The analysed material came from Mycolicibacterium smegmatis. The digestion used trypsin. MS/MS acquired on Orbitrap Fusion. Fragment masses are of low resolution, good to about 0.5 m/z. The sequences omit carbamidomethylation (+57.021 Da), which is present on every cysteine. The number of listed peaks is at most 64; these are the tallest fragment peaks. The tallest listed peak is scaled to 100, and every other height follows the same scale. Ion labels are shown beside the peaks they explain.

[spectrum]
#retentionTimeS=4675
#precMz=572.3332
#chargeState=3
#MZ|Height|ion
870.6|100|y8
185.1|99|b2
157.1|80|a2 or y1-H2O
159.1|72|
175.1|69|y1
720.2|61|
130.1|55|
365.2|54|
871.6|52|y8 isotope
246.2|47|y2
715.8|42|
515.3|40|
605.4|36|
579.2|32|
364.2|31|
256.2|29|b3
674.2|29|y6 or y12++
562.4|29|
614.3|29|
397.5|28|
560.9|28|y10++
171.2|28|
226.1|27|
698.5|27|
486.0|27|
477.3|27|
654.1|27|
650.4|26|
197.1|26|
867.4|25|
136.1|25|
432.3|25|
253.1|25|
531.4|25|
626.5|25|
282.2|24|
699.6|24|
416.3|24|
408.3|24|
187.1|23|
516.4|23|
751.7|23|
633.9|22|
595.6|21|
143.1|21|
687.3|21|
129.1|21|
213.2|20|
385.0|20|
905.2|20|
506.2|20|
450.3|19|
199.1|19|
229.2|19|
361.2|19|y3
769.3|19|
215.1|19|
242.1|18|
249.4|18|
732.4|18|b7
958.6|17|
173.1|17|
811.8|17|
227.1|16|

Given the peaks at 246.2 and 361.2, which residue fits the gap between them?
The gap comes to 115.0. The residue that fits is aspartate (D), residue mass 115.0.

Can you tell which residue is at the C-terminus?
Arginine, symbol R.

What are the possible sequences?
#1 ALALPEHIPVITVDAR	0.99

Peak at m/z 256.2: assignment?
The signal at m/z 256.2 corresponds to b3, namely the first 3 residues (ALA), charge 1+.

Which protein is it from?
ATP/GTP-binding protein (MSMEG_1640, A0QSX9), residues 153 to 168.

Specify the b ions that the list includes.
b2, b3 and b7.